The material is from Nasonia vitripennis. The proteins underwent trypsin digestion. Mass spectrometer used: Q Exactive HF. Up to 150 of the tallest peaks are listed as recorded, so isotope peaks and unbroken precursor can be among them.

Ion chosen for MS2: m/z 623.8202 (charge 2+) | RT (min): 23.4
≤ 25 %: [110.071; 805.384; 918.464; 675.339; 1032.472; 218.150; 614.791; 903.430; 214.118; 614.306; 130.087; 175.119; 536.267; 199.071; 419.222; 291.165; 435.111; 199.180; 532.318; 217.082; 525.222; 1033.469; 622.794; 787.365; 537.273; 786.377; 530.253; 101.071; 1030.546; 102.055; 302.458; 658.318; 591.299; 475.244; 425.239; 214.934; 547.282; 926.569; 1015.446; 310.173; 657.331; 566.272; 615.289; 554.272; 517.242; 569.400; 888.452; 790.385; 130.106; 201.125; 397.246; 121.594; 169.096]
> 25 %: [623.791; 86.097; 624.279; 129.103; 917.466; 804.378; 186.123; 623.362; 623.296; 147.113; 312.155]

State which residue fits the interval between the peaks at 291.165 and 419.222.
Measured gap 128.057 versus residue mass 128.059: a match to glutamine (Q).

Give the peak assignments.
147.113 -> y1 | 291.165 -> y3 | 419.222 -> y4 | 547.282 -> y5 | 675.339 -> y6 | 804.378 -> y7 | 917.466 -> y8 | 1030.546 -> y9 | 217.082 -> b2 | 129.103 -> y1-H2O | 130.087 -> y1-NH3 | 186.123 -> y2-H2O | 530.253 -> y5-NH3 | 657.331 -> y6-H2O | 658.318 -> y6-NH3 | 786.377 -> y7-H2O | 787.365 -> y7-NH3 | 199.071 -> b2-H2O | 312.155 -> b3-H2O | 425.239 -> b4-H2O | 554.272 -> b5-H2O | 102.055 -> a1 | 86.097 -> imm L/I | 101.071 -> imm Q | 130.106 -> y1-H2O iso1 | 805.384 -> y7 iso1 | 918.464 -> y8 iso1

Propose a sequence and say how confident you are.
* ESIIEQQQSGK (99%)